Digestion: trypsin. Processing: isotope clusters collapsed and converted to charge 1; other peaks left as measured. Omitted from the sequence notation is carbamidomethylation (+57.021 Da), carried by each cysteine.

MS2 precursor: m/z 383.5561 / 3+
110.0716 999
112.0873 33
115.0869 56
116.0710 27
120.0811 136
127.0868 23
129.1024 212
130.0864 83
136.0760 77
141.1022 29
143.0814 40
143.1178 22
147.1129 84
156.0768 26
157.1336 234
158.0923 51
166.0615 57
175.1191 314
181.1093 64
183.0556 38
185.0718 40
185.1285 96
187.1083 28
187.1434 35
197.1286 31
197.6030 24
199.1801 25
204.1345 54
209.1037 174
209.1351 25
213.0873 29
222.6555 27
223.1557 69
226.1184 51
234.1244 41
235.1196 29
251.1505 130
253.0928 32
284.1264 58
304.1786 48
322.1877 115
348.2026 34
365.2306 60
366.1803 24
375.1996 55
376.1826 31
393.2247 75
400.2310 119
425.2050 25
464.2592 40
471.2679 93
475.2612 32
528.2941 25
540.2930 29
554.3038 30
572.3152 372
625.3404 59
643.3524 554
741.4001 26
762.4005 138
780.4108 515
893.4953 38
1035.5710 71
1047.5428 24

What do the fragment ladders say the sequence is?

The neutral mass is 1147.646 Da for the 3+ precursor at m/z 383.5561.

From a start of water plus a proton (19.018), the y ions read from the C-terminal end:
y1 175.1191: +156.1013 = R
y3 400.2310: +225.1119 = a gap consistent with P + Q
y4 471.2679: +71.0369 = A
y5 572.3152: +101.0473 = T
y6 643.3524: +71.0372 = A
y7 780.4108: +137.0584 = H
y8 893.4953: +113.0845 = L/I
y10 1035.5710: +142.0757 = tentatively A + A
From: last y ion; to: whole peptide (MH+); difference: 113.08 = L/I

Reading, N- to C-terminus: L{142.0757}LHATA{225.1119}R (unresolved stretches are given as masses). I and L are not distinguished.

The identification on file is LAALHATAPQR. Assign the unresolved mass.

- AA: calculated 142.074, observed 142.0757
- PQ: calculated 225.111, observed 225.1119
Whole peptide: calculated 1147.646 Da, measured 1147.646.

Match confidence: 0.99
Peak annotations: 175.1191 -> y1 +R, 400.2310 -> y3 +PQ, 471.2679 -> y4 +A, 572.3152 -> y5 +T, 643.3524 -> y6 +A, 780.4108 -> y7 +H, 893.4953 -> y8 +L, 1035.5710 -> y10 +AA, 185.1285 -> b2 +LA, 158.0923 -> y1-NH3, 554.3038 -> y5-H2O, 625.3404 -> y6-H2O, 762.4005 -> y7-H2O, 157.1336 -> a2, 115.0869 -> internal AA-CO, 143.0814 -> internal AA, 181.1093 -> internal HA-CO, 209.1037 -> internal HA, 223.1557 -> internal LH-CO, 226.1184 -> internal PQ, 251.1505 -> internal LH, 322.1877 -> internal ALH, 393.2247 -> internal AALH, 110.0716 -> H immonium, 112.0873 -> R-NH3 immonium